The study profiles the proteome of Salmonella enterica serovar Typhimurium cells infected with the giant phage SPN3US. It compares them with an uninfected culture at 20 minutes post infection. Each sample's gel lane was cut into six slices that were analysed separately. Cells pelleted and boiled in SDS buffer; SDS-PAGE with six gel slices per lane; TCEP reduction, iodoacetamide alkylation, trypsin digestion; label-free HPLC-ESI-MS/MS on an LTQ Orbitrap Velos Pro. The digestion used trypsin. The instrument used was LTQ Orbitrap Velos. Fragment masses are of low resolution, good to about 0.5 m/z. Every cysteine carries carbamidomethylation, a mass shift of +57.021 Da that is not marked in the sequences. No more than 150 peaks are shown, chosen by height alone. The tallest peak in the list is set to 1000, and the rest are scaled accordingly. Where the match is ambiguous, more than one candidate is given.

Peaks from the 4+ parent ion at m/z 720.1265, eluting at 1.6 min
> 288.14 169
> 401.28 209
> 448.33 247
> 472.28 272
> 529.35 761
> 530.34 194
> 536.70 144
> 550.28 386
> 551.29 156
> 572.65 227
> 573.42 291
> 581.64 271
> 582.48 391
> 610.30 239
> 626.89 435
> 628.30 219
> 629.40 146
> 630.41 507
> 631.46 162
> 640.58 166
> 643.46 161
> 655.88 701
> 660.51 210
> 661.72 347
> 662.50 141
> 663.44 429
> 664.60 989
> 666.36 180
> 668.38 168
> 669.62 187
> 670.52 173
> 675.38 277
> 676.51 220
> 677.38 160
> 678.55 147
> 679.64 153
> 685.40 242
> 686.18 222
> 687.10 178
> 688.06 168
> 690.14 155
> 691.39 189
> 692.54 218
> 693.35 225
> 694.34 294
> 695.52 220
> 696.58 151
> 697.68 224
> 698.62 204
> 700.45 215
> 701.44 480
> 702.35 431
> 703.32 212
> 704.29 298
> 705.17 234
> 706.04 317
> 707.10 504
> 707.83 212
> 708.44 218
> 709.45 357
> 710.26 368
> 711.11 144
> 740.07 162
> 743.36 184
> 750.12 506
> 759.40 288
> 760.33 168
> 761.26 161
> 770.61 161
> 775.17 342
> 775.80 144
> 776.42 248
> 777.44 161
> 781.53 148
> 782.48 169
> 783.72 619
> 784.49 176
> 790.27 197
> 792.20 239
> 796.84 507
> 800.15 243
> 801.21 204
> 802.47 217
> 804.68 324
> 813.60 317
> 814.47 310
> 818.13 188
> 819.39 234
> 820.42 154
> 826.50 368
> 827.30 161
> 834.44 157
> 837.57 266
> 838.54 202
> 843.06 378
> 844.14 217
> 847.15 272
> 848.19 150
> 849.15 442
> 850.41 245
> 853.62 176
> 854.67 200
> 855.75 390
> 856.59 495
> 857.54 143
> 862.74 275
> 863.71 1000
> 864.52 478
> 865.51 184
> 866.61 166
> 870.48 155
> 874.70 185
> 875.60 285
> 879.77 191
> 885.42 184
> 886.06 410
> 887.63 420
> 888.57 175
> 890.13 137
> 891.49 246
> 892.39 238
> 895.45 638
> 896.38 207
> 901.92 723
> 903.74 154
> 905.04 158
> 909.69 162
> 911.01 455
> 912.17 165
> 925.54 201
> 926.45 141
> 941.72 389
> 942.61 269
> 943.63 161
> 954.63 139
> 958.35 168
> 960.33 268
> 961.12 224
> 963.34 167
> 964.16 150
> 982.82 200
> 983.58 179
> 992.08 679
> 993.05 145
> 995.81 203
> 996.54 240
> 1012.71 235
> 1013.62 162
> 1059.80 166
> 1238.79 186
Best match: AEKPAIVGEPEMPATIADVAQETGALLR [99%]
Calculated mass: 2876.4954 Da; Precursor mass error: -6.4 ppm; Matched intensity: 18%; Precursor neutral mass: 2876.477 Da; Stretches of unproven order: A1-I6, G8-E9, P10-M12, P13-I16, V19-A20, L27-R28
Explained peaks: 288.14 y2, 401.28 y3, 472.28 y4, 529.35 y5, 530.34 y5 iso1, 610.30 b6, 626.89 b12^2, 630.41 y6, 631.46 y6 iso1, 691.39 b7-H2O, 709.45 b7, 759.40 y7, 760.33 y7 iso1, 813.60 y16^2, 818.13 b16^2, 853.62 b17^2, 887.63 y8, 888.57 y8 iso1, 895.45 b9, 896.38 b9 iso1, 911.01 b18^2, 992.08 y19^2